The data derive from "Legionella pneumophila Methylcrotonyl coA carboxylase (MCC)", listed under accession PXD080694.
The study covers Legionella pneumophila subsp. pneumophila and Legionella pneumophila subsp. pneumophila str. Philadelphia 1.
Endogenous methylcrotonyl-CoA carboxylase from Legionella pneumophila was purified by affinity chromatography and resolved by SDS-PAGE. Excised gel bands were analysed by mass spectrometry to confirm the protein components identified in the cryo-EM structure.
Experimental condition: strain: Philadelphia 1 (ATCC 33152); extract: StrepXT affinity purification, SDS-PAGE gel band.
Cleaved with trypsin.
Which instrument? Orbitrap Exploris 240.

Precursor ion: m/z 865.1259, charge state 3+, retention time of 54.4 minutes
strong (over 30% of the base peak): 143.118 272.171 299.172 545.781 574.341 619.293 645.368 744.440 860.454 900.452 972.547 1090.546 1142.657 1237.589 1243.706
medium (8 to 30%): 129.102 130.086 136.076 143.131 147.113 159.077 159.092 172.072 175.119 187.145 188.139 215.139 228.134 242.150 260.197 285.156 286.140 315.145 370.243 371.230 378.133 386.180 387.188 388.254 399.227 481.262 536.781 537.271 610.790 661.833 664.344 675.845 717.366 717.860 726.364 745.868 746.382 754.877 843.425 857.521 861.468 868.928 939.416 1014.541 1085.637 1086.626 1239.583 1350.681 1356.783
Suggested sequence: LQVEH[+57.0215]PVTEM[+15.9949]ITGLDLVAWQIK
Certainty: 35%
Runners-up: [+57.0215]-LQVEHPVTEM[+15.9949]ITGLDLVAWQIK, 15%; LQVE[+57.0215]HPVTEM[+15.9949]ITGLDLVAWQIK, 15%
Peak identities for the first candidate: b10++ at 619.293; y10 at 1142.657; y5 at 645.368; y8 at 972.547; y11 at 1243.706; b9++ at 545.781; y6 at 744.440; b10 at 1237.589; y4 at 574.341; b9 at 1090.546; b7 at 860.454; b5 at 664.344; int TGLD at 387.188; int IT at 215.139; y7 at 857.521; y2 at 260.197; b2 at 242.150; int IT-CO at 187.145; y3-NH3 at 371.230; y9 at 1085.637; y3 at 388.254; b12++ at 726.364; b13++ at 754.877; b11 at 1350.681; y1-H2O at 129.102; y1 at 147.113; int TEM[+15.9949] at 378.133; b7-NH3 at 843.425; int AWQ at 386.180; int GLDL at 399.227; b8++ at 481.262; int GLD at 286.140; b9-NH3++ at 537.271; b15++ at 868.928; b13-H2O++ at 745.868; b11++ at 675.845; int WQ at 315.145; immonium W at 159.092; b12-NH3++ at 717.860; y12 at 1356.783; b10-NH3++ at 610.790; y3-H2O at 370.243; int TG at 159.077; int QV at 228.134; b9-H2O++ at 536.781; b12-H2O++ at 717.366; y1-NH3 at 130.086